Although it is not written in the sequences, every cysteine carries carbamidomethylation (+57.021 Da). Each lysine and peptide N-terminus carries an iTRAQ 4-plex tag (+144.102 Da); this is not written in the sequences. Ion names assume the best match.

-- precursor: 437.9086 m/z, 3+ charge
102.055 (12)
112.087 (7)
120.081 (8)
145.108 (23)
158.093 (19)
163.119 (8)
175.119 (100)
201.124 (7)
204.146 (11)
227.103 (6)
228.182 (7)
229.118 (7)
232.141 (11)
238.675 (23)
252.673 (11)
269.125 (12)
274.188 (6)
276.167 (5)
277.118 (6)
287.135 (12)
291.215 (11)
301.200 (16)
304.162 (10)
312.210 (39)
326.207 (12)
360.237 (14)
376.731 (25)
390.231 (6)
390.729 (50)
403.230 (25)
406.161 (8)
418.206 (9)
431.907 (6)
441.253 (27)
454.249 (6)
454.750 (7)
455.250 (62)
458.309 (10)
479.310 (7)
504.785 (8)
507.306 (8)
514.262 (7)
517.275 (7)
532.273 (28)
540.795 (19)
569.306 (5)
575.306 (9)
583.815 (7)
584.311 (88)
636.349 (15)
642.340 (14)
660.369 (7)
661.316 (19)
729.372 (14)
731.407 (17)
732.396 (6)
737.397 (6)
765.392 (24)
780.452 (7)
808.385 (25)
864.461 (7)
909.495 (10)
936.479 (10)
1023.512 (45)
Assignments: 175.119: y1 +R; 304.162: y2 +E; 403.230: y3 +V; 532.273: y4 +E; 661.316: y5 +E; 808.385: y6 +F; 540.795: y7²⁺ +K; 232.141: b1 +S; 252.673: b2²⁺ +K; 326.207: b3²⁺ +F; 780.452: b4 +E; 390.729: b4²⁺; 909.495: b5 +E; 455.250: b5²⁺; 504.785: b6²⁺ +V; 569.306: b7²⁺ +E; 158.093: y1-NH3; 287.135: y2-NH3; 514.262: y4-H2O; 204.146: a1; 431.907: precursor-H2O³⁺; 201.124: internal-EV-CO; 229.118: internal-EV; 277.118: internal-FE; 406.161: internal-FEE; 102.055: immonium E; 112.087: immonium R-NH3; 120.081: immonium F; 145.108: intact tag
Candidate: SKFEEVER (prob. 0.99)
Molecular formula: C52[13C]6H94N14[15N]2O18 | Monoisotopic mass: 1310.7074 Da | Cleavages seen: 7 of 7 | Organism: Mus musculus | Neutral mass: 1310.704 Da

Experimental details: Species: Mus musculus. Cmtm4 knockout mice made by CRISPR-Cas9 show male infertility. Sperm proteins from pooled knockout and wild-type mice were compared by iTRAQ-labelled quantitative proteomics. The sample: material: sperm; itraq mix: Cmtm4 knockout and wild type. Enzyme used for proteolysis: trypsin. Instrument of acquisition: Q Exactive.